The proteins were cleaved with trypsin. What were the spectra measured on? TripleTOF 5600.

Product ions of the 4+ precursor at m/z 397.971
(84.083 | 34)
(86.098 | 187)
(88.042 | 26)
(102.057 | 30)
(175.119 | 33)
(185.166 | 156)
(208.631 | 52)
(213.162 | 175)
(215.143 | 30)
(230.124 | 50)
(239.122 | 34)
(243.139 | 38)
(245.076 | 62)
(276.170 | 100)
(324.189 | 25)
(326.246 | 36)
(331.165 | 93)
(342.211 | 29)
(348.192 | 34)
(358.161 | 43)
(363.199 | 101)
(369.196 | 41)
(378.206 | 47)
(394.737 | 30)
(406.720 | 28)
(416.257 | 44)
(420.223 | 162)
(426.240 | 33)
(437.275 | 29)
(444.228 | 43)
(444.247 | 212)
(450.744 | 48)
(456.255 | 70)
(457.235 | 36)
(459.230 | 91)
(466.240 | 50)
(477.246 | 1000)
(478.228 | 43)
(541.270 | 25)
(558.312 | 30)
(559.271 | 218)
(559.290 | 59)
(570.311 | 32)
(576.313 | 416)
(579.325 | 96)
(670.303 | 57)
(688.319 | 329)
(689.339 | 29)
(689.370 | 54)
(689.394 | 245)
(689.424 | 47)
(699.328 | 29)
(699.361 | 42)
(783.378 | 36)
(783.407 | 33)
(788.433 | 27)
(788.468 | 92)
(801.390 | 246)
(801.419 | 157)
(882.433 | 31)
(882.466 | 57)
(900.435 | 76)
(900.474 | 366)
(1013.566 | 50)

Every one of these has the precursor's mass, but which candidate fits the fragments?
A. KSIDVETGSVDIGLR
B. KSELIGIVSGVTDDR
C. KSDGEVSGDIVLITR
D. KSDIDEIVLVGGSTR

KSDIDEIVLVGGSTR, choice D.

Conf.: 99%
Explained peaks: [(86.098, "imm(L/I)"), (102.057, "imm(E)"), (175.119, "y1"), (185.166, "IV-CO internal"), (213.162, "IV internal"), (230.124, "y5-H2O++"), (239.122, "y5++"), (245.076, "DE internal"), (276.170, "y2"), (326.246, "IVL internal"), (331.165, "b3"), (358.161, "IDE internal"), (363.199, "y3"), (394.737, "y8++"), (420.223, "y4"), (426.240, "b4-H2O"), (444.247, "b4"), (450.744, "b8++"), (457.235, "DEIV internal"), (459.230, "y5-H2O"), (477.246, "y5"), (541.270, "b5-H2O"), (558.312, "y6-H2O"), (559.271, "b5"), (559.290, "y6-NH3"), (576.313, "y6"), (670.303, "b6-H2O"), (688.319, "b6"), (689.394, "y7"), (699.361, "b14-NH3++"), (783.378, "b7-H2O"), (788.468, "y8"), (801.390, "b7"), (882.466, "b8-H2O"), (900.474, "b8"), (1013.566, "b9")]